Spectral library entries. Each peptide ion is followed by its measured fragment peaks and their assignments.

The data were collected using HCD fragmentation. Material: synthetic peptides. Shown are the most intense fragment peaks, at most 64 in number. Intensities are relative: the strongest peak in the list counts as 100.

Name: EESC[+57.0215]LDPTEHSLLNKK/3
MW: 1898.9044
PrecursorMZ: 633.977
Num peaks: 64
110.072 10 H immonium
129.066 6
129.102 42 y1-H2O
130.087 11 y1-NH3
133.043 22 C(cam) immonium
147.113 20 y1
167.082 6
173.092 7
175.120 5
195.076 16
199.108 6 int. PT
213.033 9
213.087 20 int. DP
220.075 8 int. SC[+57.0215]-CO
226.119 12
231.098 37 a2
241.082 35 b2-H2O
243.146 9 int. NK
246.127 18 int. C[+57.0215]L-CO
248.070 34 int. SC[+57.0215]
259.092 15 b2
270.145 9
274.122 6 int. C[+57.0215]L
275.208 13 y2
310.103 5
310.135 6
327.129 18
328.111 11 b3-H2O
345.139 10
379.125 20
389.150 14 int. C[+57.0215]LD
389.251 12 y3
397.135 7
420.260 8 y7++
442.140 6
465.211 6 int. PTEH
470.134 7
476.182 7 int. SC[+57.0215]LD
488.146 6 b4-H2O
502.337 8 y4
535.307 9 y9++
540.301 6
552.240 7 int. PTEHS
566.316 6
570.259 5
574.825 18 y10-H2O++
583.831 100 y10++
615.419 7 y5
632.340 5 y11-H2O++
641.344 29 y11++
647.316 6
665.328 8 int. PTEHSL
697.887 14 y12++
702.453 22 y6
778.405 12
821.404 8
821.923 8
839.511 18 y7
892.451 7
893.444 7
968.555 8 y8
1020.549 5
1069.604 6 y9
1166.655 18 y10
Conf.: confident

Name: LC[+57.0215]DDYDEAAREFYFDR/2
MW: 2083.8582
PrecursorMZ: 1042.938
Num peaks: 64
131.118 4
136.076 3 Y immonium
158.092 3 y1-NH3
175.119 91 y1
257.095 3
273.119 5 y2-NH3
274.123 10 b2
290.147 5 y2
389.147 3 b3
391.091 8 int. C[+57.0215]DD
420.188 4 y3-NH3
437.217 6 y3
504.180 5 b4
587.784 19 y9++
600.279 7 y4
643.307 9 y10-H2O++
652.307 100 y10++
657.301 3
701.308 5 y11-NH3++
709.827 7 y11++
747.346 14 y5
748.339 5
782.267 5 b6
791.353 100 y12++
796.346 4
827.865 3
839.867 6 y13-H2O++
840.358 5 y13-NH3++
848.866 73 y13++
859.378 3 y6-NH3
876.387 8 y6
897.877 4 y14-NH3++
906.385 11 y14++
911.322 4 b7
986.390 4 y15++
986.898 6 y15++ iso1
989.448 3
990.450 10
997.426 21
1000.477 3
1012.919 3
1015.474 6 y7-NH3
1021.931 4
1025.426 10
1033.929 18 parent-H2O++
1034.433 38 parent-NH3++
1086.505 9 y8-NH3
1129.505 3
1144.509 3
1157.541 6 y9-NH3
1209.479 5 b10
1286.594 5 y10-NH3
1287.565 5
1338.530 5 b11
1358.594 3
1401.602 6 y11-NH3
1407.581 6
1485.607 3 b12
1794.677 3
1795.705 5 b14
1796.777 3
1910.773 24 b15
1912.714 10
1928.768 3
Conf.: confident